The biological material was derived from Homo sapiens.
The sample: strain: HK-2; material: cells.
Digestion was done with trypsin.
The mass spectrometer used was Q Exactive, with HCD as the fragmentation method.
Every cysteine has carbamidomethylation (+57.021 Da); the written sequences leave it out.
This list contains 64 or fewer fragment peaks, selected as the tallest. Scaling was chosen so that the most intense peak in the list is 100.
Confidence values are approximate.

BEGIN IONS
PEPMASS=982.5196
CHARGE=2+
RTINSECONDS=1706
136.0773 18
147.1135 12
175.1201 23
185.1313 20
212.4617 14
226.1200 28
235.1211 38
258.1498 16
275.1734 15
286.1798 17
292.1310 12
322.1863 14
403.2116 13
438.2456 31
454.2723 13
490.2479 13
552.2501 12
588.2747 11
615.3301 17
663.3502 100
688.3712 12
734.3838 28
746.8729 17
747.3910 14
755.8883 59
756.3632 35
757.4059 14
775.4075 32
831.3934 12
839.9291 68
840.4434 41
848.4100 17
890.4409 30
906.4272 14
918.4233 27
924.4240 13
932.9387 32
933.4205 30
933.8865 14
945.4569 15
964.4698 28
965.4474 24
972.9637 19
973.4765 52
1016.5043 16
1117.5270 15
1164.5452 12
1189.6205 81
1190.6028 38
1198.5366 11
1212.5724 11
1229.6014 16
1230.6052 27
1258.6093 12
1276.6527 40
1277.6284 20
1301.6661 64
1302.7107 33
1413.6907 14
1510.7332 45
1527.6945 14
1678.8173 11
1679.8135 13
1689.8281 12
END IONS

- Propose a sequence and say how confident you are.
  IATPAPHSPWTAAPQYQK (confident)

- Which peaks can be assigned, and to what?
  m/z 136.0773: immonium Y
m/z 147.1135: y1
m/z 185.1313: b2
m/z 226.1200: int. PQ
m/z 235.1211: int. PH
m/z 258.1498: y2-NH3
m/z 275.1734: y2
m/z 286.1798: b3
m/z 292.1310: int. QY
m/z 403.2116: int. PAPH
m/z 454.2723: b5
m/z 663.3502: y5
m/z 688.3712: b7
m/z 734.3838: y6
m/z 746.8729: y13-H2O++
m/z 755.8883: y13++
m/z 757.4059: b8-H2O
m/z 775.4075: b8
m/z 831.3934: y15-NH3++
m/z 839.9291: y15++
m/z 890.4409: y16++
m/z 1189.6205: y10
m/z 1230.6052: b12
m/z 1258.6093: y11-H2O
m/z 1276.6527: y11
m/z 1301.6661: b13
m/z 1413.6907: y12
m/z 1510.7332: y13
m/z 1678.8173: y15
m/z 1679.8135: y15 M+1
m/z 1689.8281: b16

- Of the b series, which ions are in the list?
  b2, b3, b5, b7, b8, b12, b13 and b16.

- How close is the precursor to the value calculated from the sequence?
  m/z calculated: 982.5049. Resulting error: +15.0 ppm.

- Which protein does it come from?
  N-acetylglucosamine-6-sulfatase (GNS, P15586), residues 229 to 246.

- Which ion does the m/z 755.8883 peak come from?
  m/z 755.8883, ion y13++, the last 13 residues (PHSPWTAAPQYQK), charge 2+.